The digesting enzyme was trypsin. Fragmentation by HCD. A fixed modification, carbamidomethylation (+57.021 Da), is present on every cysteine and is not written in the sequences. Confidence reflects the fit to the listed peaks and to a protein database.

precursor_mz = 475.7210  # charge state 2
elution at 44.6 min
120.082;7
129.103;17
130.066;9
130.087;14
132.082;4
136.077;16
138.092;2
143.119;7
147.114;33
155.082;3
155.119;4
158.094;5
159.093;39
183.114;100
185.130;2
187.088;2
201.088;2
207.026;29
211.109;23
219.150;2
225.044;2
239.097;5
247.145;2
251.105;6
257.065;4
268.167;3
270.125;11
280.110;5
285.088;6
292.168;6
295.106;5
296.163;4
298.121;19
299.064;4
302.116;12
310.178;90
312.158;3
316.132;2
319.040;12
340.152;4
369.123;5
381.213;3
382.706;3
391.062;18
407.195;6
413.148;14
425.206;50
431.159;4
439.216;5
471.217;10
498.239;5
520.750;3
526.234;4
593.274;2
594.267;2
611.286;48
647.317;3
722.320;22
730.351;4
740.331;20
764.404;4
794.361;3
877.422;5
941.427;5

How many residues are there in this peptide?
It contains 7 residues.

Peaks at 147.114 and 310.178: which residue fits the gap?
They sit 163.064 apart, and that matches tyrosine (Y) (residue mass 163.063).

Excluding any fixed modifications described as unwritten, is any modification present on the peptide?
Yes - cyclisation to pyroglutamate on the N-terminus.

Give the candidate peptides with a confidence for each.
[Gln->pyro-Glu]-QVEWDYK [0.99]

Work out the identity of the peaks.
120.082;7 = ?
129.103;17 = y1-H2O
130.066;9 = ?
130.087;14 = y1-NH3
132.082;4 = ?
136.077;16 = Y immonium
138.092;2 = ?
143.119;7 = ?
147.114;33 = y1
155.082;3 = ?
155.119;4 = ?
158.094;5 = ?
159.093;39 = W immonium
183.114;100 = a2
185.130;2 = ?
187.088;2 = ?
201.088;2 = ?
207.026;29 = ?
211.109;23 = b2
219.150;2 = ?
225.044;2 = ?
239.097;5 = ?
247.145;2 = ?
251.105;6 = ?
257.065;4 = ?
268.167;3 = ?
270.125;11 = ?
280.110;5 = ?
285.088;6 = ?
292.168;6 = y2-H2O
295.106;5 = ?
296.163;4 = ?
298.121;19 = int. EW-H2O
299.064;4 = ?
302.116;12 = int. WD
310.178;90 = y2
312.158;3 = a3
316.132;2 = int. EW
319.040;12 = ?
340.152;4 = b3
369.123;5 = ?
381.213;3 = ?
382.706;3 = ?
391.062;18 = ?
407.195;6 = y3-H2O
413.148;14 = int. EWD-H2O
425.206;50 = y3
431.159;4 = int. EWD
439.216;5 = ?
471.217;10 = ?
498.239;5 = a4
520.750;3 = ?
526.234;4 = b4
593.274;2 = y4-H2O
594.267;2 = ?
611.286;48 = y4
647.317;3 = ?
722.320;22 = y5-H2O
730.351;4 = ?
740.331;20 = y5
764.404;4 = ?
794.361;3 = ?
877.422;5 = ?
941.427;5 = ?
Likely also present: EAIAVFM[Oxidation]EHSFK, 3+, precursor 475.57. Ions: 201.088 -> b2, 381.213 -> y3, 647.317 -> y5, 794.361 -> y6, 941.427 -> y7